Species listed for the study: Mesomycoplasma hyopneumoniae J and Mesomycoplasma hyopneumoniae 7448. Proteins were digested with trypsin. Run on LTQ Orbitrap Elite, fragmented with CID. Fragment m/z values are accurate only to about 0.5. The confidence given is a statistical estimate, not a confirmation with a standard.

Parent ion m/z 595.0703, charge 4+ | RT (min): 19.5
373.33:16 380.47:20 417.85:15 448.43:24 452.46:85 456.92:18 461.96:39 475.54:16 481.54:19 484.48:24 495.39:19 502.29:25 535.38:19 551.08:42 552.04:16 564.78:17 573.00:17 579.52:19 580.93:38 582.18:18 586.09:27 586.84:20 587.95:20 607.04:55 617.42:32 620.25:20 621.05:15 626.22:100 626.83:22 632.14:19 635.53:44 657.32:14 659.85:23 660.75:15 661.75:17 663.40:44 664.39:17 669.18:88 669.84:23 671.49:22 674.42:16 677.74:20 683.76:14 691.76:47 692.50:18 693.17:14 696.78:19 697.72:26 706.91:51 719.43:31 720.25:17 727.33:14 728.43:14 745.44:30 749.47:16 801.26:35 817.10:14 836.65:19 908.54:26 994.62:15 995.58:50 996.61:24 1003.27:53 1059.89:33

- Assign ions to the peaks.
  y3+ +ILK 373.33; y4+ +E 502.29; y5+ +D 617.42; y6+ +Q 745.44; y7+ +Y 908.54; y8+ +S 995.58; y13++ 719.43; y14++ +Y 801.26; y15++ +A 836.65; b4+ 495.39; b11++ 607.04; b12++ +G 635.53; b13++ +I 691.76; b15++ +SY 817.10; b18++ +QDE 1003.27; b18+++ 669.18; b19++ +I 1059.89; b19+++ 706.91; a7+ 749.47; y8+ M+1 996.61

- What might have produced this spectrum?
    [-17.0265]-QVRKPNAYSGKGISYQDEILK (secure)

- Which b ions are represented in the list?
  b4, b11, b12, b13, b15, b18 and b19.

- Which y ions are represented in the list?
  y3, y4, y5, y6, y7, y8, y13, y14 and y15.

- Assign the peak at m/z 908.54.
  For m/z 908.54, the assignment is y7+: the last 7 residues (YQDEILK), charge 1+.